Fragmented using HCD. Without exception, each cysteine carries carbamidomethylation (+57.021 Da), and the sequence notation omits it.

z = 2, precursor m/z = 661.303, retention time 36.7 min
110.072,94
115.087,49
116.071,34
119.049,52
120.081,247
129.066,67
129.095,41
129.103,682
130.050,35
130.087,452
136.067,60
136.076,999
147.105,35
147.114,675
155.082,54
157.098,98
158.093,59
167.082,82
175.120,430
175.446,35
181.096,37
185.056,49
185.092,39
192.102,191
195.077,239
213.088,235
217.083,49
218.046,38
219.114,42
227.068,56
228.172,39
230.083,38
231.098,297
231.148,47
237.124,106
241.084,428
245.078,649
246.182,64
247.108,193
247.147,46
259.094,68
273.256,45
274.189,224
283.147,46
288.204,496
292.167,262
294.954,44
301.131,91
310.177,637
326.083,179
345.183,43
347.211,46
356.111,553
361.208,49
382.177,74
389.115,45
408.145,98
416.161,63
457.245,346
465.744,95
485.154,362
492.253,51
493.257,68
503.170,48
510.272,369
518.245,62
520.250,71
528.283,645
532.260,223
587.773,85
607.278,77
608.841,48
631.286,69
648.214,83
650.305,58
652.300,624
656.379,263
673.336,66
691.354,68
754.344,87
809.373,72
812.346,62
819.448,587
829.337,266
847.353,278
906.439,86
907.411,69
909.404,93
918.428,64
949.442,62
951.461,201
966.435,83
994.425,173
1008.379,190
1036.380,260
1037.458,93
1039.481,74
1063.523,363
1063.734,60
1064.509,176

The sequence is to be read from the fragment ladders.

The 2+ precursor ion, m/z 661.303, has neutral mass 1320.591 Da.

Starting from water plus a proton (19.018), the y series reads from the C-terminus:
y1 147.114: +128.096 = K
y2 310.177: +163.063 = Y
y3 457.245: +147.068 = F
y4 528.283: +71.038 = A
y5 656.379: +128.096 = K
y6 819.448: +163.069 = Y
y8 1063.523: +244.075 = perhaps D + E, or M(+15.99) + P (order unknown)
How far from the last y ion to MH+? 258.08 = tentatively E + E

These singly charged ions give only part of the sequence: {258.08}{244.075}YKAFYK.

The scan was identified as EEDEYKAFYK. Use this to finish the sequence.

The gap of 258.08 is EE, calculated 258.085.
The gap of 244.075 is DE, calculated 244.070.
Its calculated mass is 1320.587 Da, and the precursor gives 1320.591.

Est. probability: 0.99
Labelled peaks:
y1+ 147.114
y2+ 310.177
y3+ 457.245
y4+ 528.283
y5+ 656.379
y6+ 819.448
y8+ 1063.523
y8++ 532.260
b2+ 259.094
y1-H2O+ 129.103
y1-NH3+ 130.087
y2-H2O+ 292.167
y4-H2O+ 510.272
y7-H2O++ 465.744
y9-H2O++ 587.773
b2-H2O+ 241.084
b3-H2O+ 356.111
b4-H2O+ 485.154
b5-H2O+ 648.214
b7-H2O+ 847.353
b8-H2O+ 994.425
a2+ 231.098
p-H2O++ 652.300
internal ED-CO 217.083
internal AF 219.114
internal ED-H2O 227.068
internal ED 245.078
internal KAF 347.211
internal AFY 382.177
internal DEY 408.145
Imm-F 120.081
Imm-Y 136.076